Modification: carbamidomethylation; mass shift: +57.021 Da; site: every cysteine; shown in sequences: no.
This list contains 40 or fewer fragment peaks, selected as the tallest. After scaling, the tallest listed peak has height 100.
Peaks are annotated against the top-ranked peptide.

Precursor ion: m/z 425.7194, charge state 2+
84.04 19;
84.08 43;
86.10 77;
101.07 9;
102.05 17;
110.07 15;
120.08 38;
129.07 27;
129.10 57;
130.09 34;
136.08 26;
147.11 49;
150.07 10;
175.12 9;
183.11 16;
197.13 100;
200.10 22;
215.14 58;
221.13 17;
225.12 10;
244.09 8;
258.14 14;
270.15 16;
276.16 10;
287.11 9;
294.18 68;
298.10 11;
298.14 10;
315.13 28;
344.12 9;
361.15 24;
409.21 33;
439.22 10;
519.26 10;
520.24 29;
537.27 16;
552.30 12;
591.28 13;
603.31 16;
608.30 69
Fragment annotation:
147.11: y1+ +K
294.18: y2+ +F
537.27: y4+ +NE
608.30: y5+ +A
129.10: y1-H2O+
130.09: y1-NH3+
519.26: y4-H2O+
520.24: y4-NH3+
591.28: y5-NH3+
225.12: b2-H2O+
102.05: a1+
215.14: a2+
244.09: internal NE
315.13: internal ANE
84.04: imm E-H2O
84.08: imm K-NH3
86.10: imm L/I
120.08: imm F
Assignment: (ac)-SIANEFK (0.99)
Modifications: acetylation on the N-terminus | Formula: C38H59N9O13 | Intensity explained: 60% | Bonds covered: 4 of 6 | Measured neutral mass: 849.424 Da

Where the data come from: This sample is of Borreliella burgdorferi origin. The sample: run type: fraction series; strain: B31-5A4; extract: total proteome, high pH reversed-phase fractionation; fraction: fraction 6.